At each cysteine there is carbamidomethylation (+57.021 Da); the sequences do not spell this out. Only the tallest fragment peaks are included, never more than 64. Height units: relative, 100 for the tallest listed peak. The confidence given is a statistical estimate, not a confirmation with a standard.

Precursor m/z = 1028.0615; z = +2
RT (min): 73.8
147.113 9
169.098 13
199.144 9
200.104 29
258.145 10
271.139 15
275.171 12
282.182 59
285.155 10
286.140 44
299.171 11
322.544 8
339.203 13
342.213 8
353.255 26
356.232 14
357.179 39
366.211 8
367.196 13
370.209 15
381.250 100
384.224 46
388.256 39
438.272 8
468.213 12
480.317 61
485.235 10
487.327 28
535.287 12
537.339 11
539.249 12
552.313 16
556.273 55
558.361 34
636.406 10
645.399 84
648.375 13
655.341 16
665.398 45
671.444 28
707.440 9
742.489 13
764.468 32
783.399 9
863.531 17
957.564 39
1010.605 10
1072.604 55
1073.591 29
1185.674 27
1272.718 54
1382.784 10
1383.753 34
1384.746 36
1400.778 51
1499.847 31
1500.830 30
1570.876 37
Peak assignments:
147.113  y_1+
200.104  int. AQ
258.145  a_3+
271.139  int. AQA
275.171  y_2+
286.140  b_3+
299.171  int. QAV
357.179  b_4+
370.209  int. GIAQ
384.224  int. IAQA
388.256  y_3+
468.213  b_5-NH3+
485.235  b_5+
487.327  y_4+
539.249  b_6-NH3+
556.273  b_6+
558.361  y_5+
655.341  b_7+
671.444  y_6+
742.489  y_7+
783.399  b_8+
957.564  y_10+
1072.604  y_11+
1185.674  y_12+
1272.718  y_13+
1383.753  y_14-NH3+
1384.746  y_14-NH3+ M+1
1400.778  y_14+
1499.847  y_15+
1570.876  y_16+
Top hit: DGIAQAVQSIDSGAALAVLQK (0.99)
Modifications: none
Formula: C88H151N25O31
Monoisotopic mass: 2054.1008 Da
Error: +3.7 ppm
Matched intensity: 56%
Bonds covered: 16 of 20
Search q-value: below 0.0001
Protein: Anthranilate phosphoribosyltransferase (trpD, Q57CZ9)
Location: 309-329

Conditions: Organism(s): Brucella abortus. The sample: strain: 104-M; material: cells. The digest was prepared with trypsin. MS used: Q Exactive.